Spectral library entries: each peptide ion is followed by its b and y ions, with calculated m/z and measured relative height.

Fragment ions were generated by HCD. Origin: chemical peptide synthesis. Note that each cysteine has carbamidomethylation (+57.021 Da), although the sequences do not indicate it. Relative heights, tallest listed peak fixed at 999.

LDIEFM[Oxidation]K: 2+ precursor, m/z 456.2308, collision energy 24
147.113 ... 83 [y1]
229.118 ... 932 [b2]
294.148 ... 62 [y2]
342.175 ... 209 [y5^2]
399.689 ... 16 [y6^2]
441.217 ... 305 [y3]
471.245 ... 49 [b4]
570.259 ... 487 [y4]
683.343 ... 999 [y5]
765.349 ... 16 [b6]
798.370 ... 643 [y6]

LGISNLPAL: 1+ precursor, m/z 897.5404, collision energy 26
132.102 ... 1 [y1]
171.113 ... 5 [b2]
203.139 ... 4 [y2]
284.197 ... 24 [b3]
300.192 ... 347 [y3]
371.229 ... 23 [b4]
413.276 ... 126 [y4]
485.272 ... 481 [b5]
527.319 ... 20 [y5]
598.356 ... 999 [b6]
614.351 ... 30 [y6]
695.409 ... 47 [b7]
727.435 ... 13 [y7]
766.446 ... 97 [b8]
784.456 ... 8 [y8]

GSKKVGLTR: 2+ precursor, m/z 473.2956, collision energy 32
175.119 ... 447 [y1]
273.156 ... 46 [b3]
276.167 ... 33 [y2]
337.221 ... 64 [y6^2]
389.251 ... 35 [y3]
401.269 ... 225 [y7^2]
444.785 ... 102 [y8^2]
446.272 ... 572 [y4]
500.319 ... 110 [b5]
545.341 ... 999 [y5]
673.436 ... 878 [y6]
801.531 ... 41 [y7]

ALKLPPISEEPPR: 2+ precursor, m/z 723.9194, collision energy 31
175.119 ... 46 [y1]
185.128 ... 32 [b2]
313.223 ... 99 [b3]
369.224 ... 70 [y3]
426.307 ... 461 [b4]
462.743 ... 17 [y8^2]
498.267 ... 23 [y4]
511.269 ... 348 [y9^2]
523.360 ... 14 [b5]
567.811 ... 8 [y10^2]
631.859 ... 41 [y11^2]
714.342 ... 39 [y6]
827.426 ... 14 [y7]
924.479 ... 97 [y8]
1021.531 ... 999 [y9]
1134.615 ... 124 [y10]
1262.710 ... 24 [y11]

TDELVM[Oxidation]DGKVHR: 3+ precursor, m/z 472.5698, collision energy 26
175.119 ... 71 [y1]
217.082 ... 516 [b2]
298.685 ... 87 [y5^2]
312.178 ... 53 [y2]
346.124 ... 178 [b3]
356.198 ... 25 [y6^2]
411.246 ... 55 [y3]
429.716 ... 219 [y7^2]
459.209 ... 43 [b4]
479.250 ... 643 [y8^2]
535.792 ... 556 [y9^2]
539.341 ... 10 [y4]
558.277 ... 10 [b5]
596.363 ... 61 [y5]
600.314 ... 999 [y10^2]
657.827 ... 464 [y11^2]
711.390 ... 53 [y6]
820.339 ... 3 [b7]
858.425 ... 51 [y7]
957.493 ... 20 [y8]

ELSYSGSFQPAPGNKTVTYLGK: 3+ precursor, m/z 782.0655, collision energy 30
147.113 ... 187 [y1]
204.134 ... 338 [y2]
243.134 ... 497 [b2]
317.218 ... 245 [y3]
330.166 ... 226 [b3]
480.282 ... 144 [y4]
581.329 ... 160 [y5]
589.332 ... 883 [y11^2]
624.851 ... 84 [y12^2]
673.377 ... 919 [y13^2]
737.407 ... 104 [y14^2]
781.445 ... 147 [y7]
810.941 ... 171 [y15^2]
854.457 ... 212 [y16^2]
882.968 ... 574 [y17^2]
926.484 ... 813 [y18^2]
1008.015 ... 312 [y19^2]
1051.531 ... 449 [y20^2]
1177.658 ... 702 [y11]
1248.695 ... 101 [y12]
1345.747 ... 999 [y13]

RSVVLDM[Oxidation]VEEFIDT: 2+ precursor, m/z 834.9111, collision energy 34
120.066 ... 112 [y1]
235.092 ... 270 [y2]
244.140 ... 32 [b2]
343.209 ... 129 [b3]
348.177 ... 33 [y3]
409.215 ... 435 [b7^2]
442.277 ... 365 [b4]
458.750 ... 168 [b8^2]
495.245 ... 17 [y4]
523.271 ... 160 [b9^2]
555.361 ... 339 [b5]
587.792 ... 80 [b10^2]
661.326 ... 12 [b11^2]
670.388 ... 645 [b6]
817.424 ... 681 [b7]
916.492 ... 408 [b8]
1045.535 ... 317 [b9]
1174.577 ... 999 [b10]
1321.646 ... 432 [b11]
1434.730 ... 53 [b12]

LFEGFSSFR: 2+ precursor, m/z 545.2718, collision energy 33
175.119 ... 368 [y1]
261.160 ... 307 [b2]
409.219 ... 89 [y3]
496.251 ... 83 [y4]
643.320 ... 102 [y5]
700.341 ... 572 [y6]
829.384 ... 999 [y7]
976.452 ... 220 [y8]